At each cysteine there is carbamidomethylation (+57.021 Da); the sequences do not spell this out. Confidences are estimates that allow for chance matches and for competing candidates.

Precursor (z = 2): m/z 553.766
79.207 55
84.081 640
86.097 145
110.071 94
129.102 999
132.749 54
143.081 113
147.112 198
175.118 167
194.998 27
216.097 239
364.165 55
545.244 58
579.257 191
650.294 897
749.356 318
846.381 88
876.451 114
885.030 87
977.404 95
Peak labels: 147.112 (y1), 364.165 (y3), 579.257 (y5), 650.294 (y6), 749.356 (y7), 143.081 (b2), 129.102 (y1-H2O), 846.381 (y8-NH3), 545.244 (parent-NH3(2+)), 216.097 (int(TN)), 84.081 (imm K-NH3)
What it could be:
  AATNVASQCGK: fairly high, 90%
  AATNVGTQCGK: very low, 5%
PTMs: only the fixed ones
Molecular formula: C43H75N15O17S
Cleavages seen: 6 of 10
Species: Pseudomonas putida
Observed mass: 1105.517 Da
Order not fixed by the main ion series: T3-N4, S7-Q8, C9-G10

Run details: Biological source: Pseudomonas putida KT2440. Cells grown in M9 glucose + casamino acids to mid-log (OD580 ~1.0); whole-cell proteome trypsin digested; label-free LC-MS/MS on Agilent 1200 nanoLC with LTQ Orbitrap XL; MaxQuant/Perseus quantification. Cleaved with trypsin. Which instrument? LTQ Orbitrap XL.